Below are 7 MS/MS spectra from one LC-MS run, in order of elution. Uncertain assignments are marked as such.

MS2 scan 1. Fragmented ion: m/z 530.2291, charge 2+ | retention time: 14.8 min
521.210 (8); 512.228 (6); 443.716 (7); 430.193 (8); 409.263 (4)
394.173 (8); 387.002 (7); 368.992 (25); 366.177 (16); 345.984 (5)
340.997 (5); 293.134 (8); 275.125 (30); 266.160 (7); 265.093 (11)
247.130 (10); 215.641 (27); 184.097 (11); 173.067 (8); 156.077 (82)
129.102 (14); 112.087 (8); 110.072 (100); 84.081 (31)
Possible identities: unknown

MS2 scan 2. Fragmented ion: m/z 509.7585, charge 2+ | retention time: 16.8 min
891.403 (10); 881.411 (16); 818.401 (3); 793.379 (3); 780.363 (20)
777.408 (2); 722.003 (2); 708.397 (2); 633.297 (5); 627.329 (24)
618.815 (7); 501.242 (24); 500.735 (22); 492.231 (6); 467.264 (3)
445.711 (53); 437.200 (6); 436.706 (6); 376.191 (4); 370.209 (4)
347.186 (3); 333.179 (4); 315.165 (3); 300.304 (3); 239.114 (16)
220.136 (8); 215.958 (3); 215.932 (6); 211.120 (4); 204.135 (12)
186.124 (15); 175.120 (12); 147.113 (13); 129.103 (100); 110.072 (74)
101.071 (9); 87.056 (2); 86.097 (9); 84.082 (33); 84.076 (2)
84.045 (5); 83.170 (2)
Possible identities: none found

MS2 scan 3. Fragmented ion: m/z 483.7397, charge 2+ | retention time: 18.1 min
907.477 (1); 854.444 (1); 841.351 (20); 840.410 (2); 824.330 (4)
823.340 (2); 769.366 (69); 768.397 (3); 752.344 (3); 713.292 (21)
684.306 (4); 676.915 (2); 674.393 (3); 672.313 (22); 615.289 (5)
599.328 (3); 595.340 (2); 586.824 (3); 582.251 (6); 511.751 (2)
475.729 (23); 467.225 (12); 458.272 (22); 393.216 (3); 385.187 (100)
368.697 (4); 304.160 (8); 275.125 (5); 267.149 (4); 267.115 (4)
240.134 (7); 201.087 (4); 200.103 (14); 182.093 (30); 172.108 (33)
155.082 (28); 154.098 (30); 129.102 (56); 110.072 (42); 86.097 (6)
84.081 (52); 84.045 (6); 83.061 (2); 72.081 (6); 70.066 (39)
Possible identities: unidentified

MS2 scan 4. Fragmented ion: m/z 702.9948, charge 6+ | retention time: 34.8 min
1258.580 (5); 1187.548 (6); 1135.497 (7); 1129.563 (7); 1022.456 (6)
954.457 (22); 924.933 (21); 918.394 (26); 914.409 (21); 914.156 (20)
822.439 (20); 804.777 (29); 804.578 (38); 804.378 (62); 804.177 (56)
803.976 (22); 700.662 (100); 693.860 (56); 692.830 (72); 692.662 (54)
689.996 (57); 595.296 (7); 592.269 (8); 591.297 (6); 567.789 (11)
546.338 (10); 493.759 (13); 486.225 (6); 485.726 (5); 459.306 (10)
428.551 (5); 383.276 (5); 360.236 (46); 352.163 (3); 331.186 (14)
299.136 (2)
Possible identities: no reliable match

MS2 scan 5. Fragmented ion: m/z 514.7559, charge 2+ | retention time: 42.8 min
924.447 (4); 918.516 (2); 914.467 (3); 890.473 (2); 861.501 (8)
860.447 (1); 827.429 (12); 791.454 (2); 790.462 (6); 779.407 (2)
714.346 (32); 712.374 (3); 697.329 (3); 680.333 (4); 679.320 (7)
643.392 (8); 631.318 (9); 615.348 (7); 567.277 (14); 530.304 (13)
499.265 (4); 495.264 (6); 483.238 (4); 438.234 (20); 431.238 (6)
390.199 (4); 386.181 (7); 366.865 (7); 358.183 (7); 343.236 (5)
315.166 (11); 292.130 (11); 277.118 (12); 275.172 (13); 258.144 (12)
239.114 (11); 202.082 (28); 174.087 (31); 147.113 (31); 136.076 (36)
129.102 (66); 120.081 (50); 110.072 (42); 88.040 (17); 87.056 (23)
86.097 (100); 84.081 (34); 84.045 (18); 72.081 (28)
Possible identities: no peptide assigned

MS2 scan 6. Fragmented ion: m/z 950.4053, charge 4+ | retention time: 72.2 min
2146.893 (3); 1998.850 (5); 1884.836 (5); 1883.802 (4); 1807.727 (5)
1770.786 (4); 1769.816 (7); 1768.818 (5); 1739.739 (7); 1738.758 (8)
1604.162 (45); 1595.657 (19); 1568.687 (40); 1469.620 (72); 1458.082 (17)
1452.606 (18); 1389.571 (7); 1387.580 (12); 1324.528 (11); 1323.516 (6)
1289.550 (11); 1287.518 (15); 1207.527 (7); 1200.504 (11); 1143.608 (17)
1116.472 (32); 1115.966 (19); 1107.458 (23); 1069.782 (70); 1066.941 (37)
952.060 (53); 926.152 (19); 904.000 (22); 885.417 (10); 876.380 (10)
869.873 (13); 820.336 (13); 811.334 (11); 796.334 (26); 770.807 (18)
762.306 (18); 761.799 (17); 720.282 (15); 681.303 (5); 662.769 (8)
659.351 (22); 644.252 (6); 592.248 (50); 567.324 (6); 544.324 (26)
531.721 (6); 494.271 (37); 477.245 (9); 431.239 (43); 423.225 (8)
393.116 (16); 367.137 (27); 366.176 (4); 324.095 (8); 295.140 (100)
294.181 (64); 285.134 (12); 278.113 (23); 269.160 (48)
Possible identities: no confident match

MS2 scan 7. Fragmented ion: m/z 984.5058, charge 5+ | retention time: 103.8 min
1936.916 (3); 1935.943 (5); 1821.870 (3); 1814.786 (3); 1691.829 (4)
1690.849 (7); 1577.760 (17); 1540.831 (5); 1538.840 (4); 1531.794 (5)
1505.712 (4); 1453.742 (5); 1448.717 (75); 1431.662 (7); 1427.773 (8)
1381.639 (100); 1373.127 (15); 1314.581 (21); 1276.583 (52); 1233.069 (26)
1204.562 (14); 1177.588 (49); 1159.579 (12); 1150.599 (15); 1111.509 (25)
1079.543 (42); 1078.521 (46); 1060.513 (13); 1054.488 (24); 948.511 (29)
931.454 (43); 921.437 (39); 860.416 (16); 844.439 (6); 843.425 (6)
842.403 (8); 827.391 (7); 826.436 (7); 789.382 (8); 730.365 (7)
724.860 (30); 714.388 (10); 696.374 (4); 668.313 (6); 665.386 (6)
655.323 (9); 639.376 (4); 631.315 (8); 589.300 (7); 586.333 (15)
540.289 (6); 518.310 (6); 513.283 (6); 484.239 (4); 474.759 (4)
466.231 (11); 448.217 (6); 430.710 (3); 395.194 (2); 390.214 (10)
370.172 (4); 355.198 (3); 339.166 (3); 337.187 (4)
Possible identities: not identified
Part of the spectrum fits: IGYNPDTVAFVPISGWNGDNMLEPSANMPWFKGWK, charge 4, m/z 985.48; its peaks: 390.21: y3, 448.22: b4, 518.31: y4, 860.42: b8, 931.45: b9, 948.51: y7, 1078.52: b10, 1079.54: y8, 1177.59: b11, 1448.72: y12, 1577.76: y13, 1690.85: y14, 1821.87: y15

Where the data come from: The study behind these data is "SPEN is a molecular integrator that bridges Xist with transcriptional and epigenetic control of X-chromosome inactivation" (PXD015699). Sample origin: Mus musculus. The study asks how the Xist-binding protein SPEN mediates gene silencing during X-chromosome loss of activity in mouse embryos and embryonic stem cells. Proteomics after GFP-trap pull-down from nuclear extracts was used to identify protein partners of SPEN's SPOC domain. Conditions of this sample: material: nuclear extract; extract: GFP-trap immunoprecipitate. Cleaved with trypsin. Note that the data were acquired on Q Exactive HF-X with HCD fragmentation.